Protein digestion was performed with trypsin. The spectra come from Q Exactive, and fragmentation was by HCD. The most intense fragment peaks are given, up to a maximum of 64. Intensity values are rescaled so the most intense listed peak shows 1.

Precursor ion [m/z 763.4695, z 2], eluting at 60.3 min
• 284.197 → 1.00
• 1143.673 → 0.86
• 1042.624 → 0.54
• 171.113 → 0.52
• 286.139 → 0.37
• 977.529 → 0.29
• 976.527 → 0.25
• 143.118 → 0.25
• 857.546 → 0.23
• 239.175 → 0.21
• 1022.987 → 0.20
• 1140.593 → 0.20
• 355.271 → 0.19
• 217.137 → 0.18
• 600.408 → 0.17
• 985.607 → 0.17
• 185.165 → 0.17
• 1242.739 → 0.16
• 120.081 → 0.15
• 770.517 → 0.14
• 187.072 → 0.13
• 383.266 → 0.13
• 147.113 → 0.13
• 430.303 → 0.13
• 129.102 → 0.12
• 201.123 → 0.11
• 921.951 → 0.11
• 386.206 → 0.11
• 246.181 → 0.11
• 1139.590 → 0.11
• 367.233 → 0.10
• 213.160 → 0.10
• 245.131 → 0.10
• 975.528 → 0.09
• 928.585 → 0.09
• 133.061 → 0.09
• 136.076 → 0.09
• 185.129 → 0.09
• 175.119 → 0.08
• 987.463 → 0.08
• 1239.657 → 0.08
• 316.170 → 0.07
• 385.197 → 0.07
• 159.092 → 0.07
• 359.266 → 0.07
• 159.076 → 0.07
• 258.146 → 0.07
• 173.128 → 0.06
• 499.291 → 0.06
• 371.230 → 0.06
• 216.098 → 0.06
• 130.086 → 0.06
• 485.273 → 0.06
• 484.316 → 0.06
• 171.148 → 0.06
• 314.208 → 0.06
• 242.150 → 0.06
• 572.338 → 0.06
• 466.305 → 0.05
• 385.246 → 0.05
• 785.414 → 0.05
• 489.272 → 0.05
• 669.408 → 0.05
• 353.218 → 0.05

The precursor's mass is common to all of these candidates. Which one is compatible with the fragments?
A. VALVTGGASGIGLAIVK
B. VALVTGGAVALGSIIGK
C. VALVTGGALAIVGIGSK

Answer: A
In terms of matched b and y ions, the counts are 17 for A, 13 for B and 12 for C.

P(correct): 99%
Fragment assignments: 129.10 -> y1-H2O, 130.09 -> y1-NH3, 143.12 -> a2, 147.11 -> y1, 159.08 -> int TG, 171.11 -> b2, 173.13 -> int VT-CO, 185.13 -> int AL, 185.17 -> int LV-CO, 201.12 -> int VT, 213.16 -> int LV, 216.10 -> int TGG, 242.15 -> int GLA, 246.18 -> y2, 258.15 -> int VTG, 284.20 -> b3, 314.21 -> int LVT, 355.27 -> a4, 359.27 -> y3, 371.23 -> int LVTG, 383.27 -> b4, 385.25 -> int ALVT, 430.30 -> y4, 466.31 -> b5-H2O, 484.32 -> b5, 572.34 -> y13²⁺, 600.41 -> y6, 669.41 -> y15-H2O²⁺, 770.52 -> y8, 857.55 -> y9, 928.59 -> y10, 985.61 -> y11, 1042.62 -> y12, 1143.67 -> y13, 1242.74 -> y14